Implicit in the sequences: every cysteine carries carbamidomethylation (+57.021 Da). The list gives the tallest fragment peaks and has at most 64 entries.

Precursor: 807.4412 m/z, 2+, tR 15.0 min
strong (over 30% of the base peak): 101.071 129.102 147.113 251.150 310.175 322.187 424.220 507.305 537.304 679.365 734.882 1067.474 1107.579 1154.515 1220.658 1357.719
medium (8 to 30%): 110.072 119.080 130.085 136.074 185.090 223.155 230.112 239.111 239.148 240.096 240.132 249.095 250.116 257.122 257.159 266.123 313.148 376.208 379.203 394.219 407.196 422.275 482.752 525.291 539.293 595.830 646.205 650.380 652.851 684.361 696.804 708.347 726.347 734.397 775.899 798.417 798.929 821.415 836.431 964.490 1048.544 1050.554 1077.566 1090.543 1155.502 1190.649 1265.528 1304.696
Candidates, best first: {"KQHLGGSQQLLNYK": 0.99}
Modifications: none
Molecular formula: C71H116N22O21
Calculated monoisotopic mass: 1612.8685 Da
Mass error: -0.4 ppm
Matched intensity: 71%
Bond coverage: 10 of 13
Protein's organism: Homo sapiens
Precursor neutral mass: 1612.868 Da
Peaks accounted for: 147.11 is y1, 310.18 is y2, 424.22 is y3, 537.30 is y4, 650.38 is y5, 1050.55 is y9, 1107.58 is y10, 1220.66 is y11, 1357.72 is y12, 679.37 is y12(2+), 257.16 is b2, 394.22 is b3, 507.31 is b4, 836.43 is b8, 964.49 is b9, 482.75 is b9(2+), 1077.57 is b10, 539.29 is b10(2+), 1190.65 is b11, 595.83 is b11(2+), 1304.70 is b12, 652.85 is b12(2+), 734.40 is b13(2+), 129.10 is y1-18, 130.09 is y1-17, 407.20 is y3-17, 1090.54 is y10-17, 734.88 is y13-17(2+), 239.15 is b2-18, 240.13 is b2-17, 376.21 is b3-18, 798.93 is parent-17(2+), 223.16 is internal HL-28, 251.15 is internal HL, 257.12 is internal QQ, 266.12 is internal QH, 101.07 is Q immonium, 110.07 is H immonium, 136.07 is Y immonium

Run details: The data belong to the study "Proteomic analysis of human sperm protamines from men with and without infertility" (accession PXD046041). Organism(s): Homo sapiens. Sample conditions: material: sperm; extract: acid-extracted protamines, gel bands of protamine 1 and 2. Enzymatic digestion was performed using trypsin. Source instrument: Orbitrap Fusion Lumos.